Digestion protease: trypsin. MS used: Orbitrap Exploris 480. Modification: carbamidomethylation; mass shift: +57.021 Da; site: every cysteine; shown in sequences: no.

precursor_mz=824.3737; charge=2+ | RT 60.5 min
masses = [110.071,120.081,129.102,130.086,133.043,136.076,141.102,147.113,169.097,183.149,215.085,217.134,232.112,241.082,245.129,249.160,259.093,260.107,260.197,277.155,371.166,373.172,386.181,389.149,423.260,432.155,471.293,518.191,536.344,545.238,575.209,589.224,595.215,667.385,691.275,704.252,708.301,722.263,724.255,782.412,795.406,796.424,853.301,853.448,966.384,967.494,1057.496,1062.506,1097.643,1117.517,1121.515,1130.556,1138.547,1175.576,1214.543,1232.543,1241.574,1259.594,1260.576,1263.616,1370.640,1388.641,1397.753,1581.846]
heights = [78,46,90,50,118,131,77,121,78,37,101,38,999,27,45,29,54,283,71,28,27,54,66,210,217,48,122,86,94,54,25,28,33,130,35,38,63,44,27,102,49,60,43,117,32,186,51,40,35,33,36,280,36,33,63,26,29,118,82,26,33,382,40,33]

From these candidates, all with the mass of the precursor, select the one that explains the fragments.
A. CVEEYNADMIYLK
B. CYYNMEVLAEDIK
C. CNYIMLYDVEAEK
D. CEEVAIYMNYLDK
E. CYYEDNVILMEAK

CVEEYNADMIYLK, option A. Matched b and y ion counts: 14 for A, 2 for B, 1 for C, 4 for D and 1 for E.

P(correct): 99%
Peak annotations: y_1-18 (129.102) | y_1-17 (130.086) | a_1 (133.043) | immonium Y (136.076) | y_1 (147.113) | a_2 (232.112) | int. EE-18 (241.082) | int. IY-28 (249.160) | int. EE (259.093) | b_2 (260.107) | y_2 (260.197) | int. IY (277.155) | b_3 (389.149) | y_3 (423.260) | int. NADM (432.155) | b_4 (518.191) | y_4 (536.344) | y_5 (667.385) | y_6 (782.412) | y_7 (853.448) | y_8 (967.494) | y_9 (1130.556) | y_10 (1259.594) | y_11-18 (1370.640) | y_11 (1388.641)